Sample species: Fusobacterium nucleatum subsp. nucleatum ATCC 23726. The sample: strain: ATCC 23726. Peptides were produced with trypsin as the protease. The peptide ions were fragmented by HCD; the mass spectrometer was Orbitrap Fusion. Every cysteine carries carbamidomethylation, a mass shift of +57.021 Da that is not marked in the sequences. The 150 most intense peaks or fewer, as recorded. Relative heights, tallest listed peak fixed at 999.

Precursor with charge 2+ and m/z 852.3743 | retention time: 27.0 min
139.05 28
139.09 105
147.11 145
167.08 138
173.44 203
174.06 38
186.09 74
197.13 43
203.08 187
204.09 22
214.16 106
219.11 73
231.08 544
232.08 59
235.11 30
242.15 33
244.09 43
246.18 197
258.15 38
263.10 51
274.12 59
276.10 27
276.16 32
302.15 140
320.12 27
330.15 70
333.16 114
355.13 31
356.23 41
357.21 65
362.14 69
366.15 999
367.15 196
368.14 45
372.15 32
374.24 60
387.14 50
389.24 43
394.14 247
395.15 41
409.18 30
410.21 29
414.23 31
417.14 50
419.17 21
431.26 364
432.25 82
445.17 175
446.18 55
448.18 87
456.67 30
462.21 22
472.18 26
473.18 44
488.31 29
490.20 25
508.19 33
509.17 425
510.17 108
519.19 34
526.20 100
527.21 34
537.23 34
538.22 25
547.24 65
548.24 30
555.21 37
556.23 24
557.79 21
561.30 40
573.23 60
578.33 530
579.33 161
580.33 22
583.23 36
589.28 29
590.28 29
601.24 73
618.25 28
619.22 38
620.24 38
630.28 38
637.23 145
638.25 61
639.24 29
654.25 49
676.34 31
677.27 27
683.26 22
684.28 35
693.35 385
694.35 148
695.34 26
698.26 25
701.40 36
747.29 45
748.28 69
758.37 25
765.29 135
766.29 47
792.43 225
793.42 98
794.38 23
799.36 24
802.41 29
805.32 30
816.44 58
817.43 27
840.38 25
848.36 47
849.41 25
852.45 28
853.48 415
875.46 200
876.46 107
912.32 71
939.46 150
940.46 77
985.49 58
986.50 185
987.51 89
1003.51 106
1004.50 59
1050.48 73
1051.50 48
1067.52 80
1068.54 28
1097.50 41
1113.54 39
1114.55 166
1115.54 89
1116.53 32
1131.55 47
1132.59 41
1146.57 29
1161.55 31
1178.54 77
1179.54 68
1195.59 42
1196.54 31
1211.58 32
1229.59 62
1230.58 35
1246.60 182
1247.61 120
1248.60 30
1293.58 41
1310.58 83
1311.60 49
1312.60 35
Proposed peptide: [Acetyl]-MGYDQQM[Oxidation]VDFGQVK
Estimated probability: 0.90
Mods: acetylation on the N-terminus and oxidation on M7
Chemical formula: C73H110N18O25S2
Calculated monoisotopic mass: 1702.7331 Da
Precursor mass error: +0.6 ppm
Bond coverage: 13 of 13
Labelled peaks: 147.11 is y1, 246.18 is y2, 374.24 is y3, 431.26 is y4, 578.33 is y5, 693.35 is y6, 792.43 is y7, 939.46 is y8, 1067.52 is y9, 1195.59 is y10, 174.06 is b1, 231.08 is b2, 394.14 is b3, 509.17 is b4, 637.23 is b5, 765.29 is b6, 912.32 is b7, 356.23 is y3-H2O, 357.21 is y3-NH3, 414.23 is y4-NH3, 561.30 is y5-NH3, 1050.48 is y9-NH3, 1178.54 is y10-NH3, 1246.60 is y11-CH4SO, 1293.58 is y11-NH3, 619.22 is b5-H2O, 203.08 is a2, 366.15 is a3, 186.09 is GQ internal, 235.11 is DF-CO internal, 244.09 is DQ internal, 263.10 is DF internal, 320.12 is DFG internal, 333.16 is FGQ internal, 362.14 is M[Oxidation]VD internal, 372.15 is DQQ internal, 448.18 is DFGQ internal, 490.20 is QM[Oxidation]VD internal, 519.19 is DQQM[Oxidation] internal, 204.09 is a2 iso1, 232.08 is b2 iso1, 367.15 is a3 iso1, 395.15 is b3 iso1, 510.17 is b4 iso1, 579.33 is y5 iso1, 580.33 is y5 iso2, 766.29 is b6 iso1, 940.46 is y8 iso1, 1179.54 is y10-NH3 iso1, 1247.61 is y11-CH4SO iso1